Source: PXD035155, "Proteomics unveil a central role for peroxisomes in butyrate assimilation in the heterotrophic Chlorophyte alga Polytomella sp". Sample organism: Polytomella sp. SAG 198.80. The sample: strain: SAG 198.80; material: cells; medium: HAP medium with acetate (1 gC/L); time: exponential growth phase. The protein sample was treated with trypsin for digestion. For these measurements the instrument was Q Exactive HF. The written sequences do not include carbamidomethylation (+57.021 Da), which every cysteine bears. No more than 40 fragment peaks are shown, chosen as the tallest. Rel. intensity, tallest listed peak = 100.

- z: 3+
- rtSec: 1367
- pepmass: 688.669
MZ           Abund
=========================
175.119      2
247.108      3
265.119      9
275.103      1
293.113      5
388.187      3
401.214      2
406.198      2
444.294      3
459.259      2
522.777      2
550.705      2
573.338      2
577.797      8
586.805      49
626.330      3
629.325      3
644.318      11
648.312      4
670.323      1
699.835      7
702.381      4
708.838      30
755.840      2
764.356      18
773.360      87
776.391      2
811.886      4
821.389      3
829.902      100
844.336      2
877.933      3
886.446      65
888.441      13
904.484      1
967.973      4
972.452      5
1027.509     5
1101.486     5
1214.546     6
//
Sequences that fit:
* EYLLEEDQRGEEEVVAR - 99%
PTMs: none
Intensity explained: 90%
Cleavages seen: 13 of 16
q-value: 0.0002
Order not shown by the fragments: G10-E11, V14-A16
What each peak is: y1+ 175.12, y4+ 444.29, y5+ 573.34, y6+ 702.38, y8+ 888.44, y9++ 522.78, y10++ 586.81, y11++ 644.32, y12++ 708.84, y13++ 773.36, y14++ 829.90, y15++ 886.45, y16++ 967.97, b2+ 293.11, b3+ 406.20, y9-NH3+ 1027.51, y10-H2O++ 577.80, y12-H2O++ 699.84, y13-H2O++ 764.36, y14-NH3++ 821.39, y15-NH3++ 877.93, b2-H2O+ 275.10, b3-H2O+ 388.19, a2+ 265.12